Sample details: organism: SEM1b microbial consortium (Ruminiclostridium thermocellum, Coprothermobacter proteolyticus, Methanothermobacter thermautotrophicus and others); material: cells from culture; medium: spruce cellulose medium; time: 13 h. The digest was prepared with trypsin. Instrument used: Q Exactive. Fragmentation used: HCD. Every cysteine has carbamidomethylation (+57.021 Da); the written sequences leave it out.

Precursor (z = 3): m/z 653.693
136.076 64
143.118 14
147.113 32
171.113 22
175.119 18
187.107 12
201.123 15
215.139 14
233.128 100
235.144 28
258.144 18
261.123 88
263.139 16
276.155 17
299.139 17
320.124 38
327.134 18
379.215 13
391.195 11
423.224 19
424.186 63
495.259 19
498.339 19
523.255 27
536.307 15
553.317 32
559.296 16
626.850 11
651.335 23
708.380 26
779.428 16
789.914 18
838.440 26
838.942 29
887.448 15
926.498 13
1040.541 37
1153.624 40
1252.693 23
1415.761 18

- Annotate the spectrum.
  147.113 → y1
276.155 → y2
423.224 → y3
536.307 → y4
651.335 → y5
779.428 → y6
926.498 → y7
1040.541 → y8
1153.624 → y9
1252.693 → y10
626.850 → y10++
1415.761 → y11
708.380 → y11++
789.914 → y12++
838.440 → y13++
559.296 → y13+++
171.113 → b2
258.144 → y2-H2O
143.118 → a2
233.128 → int PY-CO
235.144 → int YV-CO
261.123 → int PY
263.139 → int YV
299.139 → int YY-CO
327.134 → int YY
391.195 → int FKD
424.186 → int PYY
523.255 → int PYYV
136.076 → imm. Y
838.942 → y13++ isotope

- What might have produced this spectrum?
  LGIPYYVLNFKDIFEK
ID confidence: confident, 99%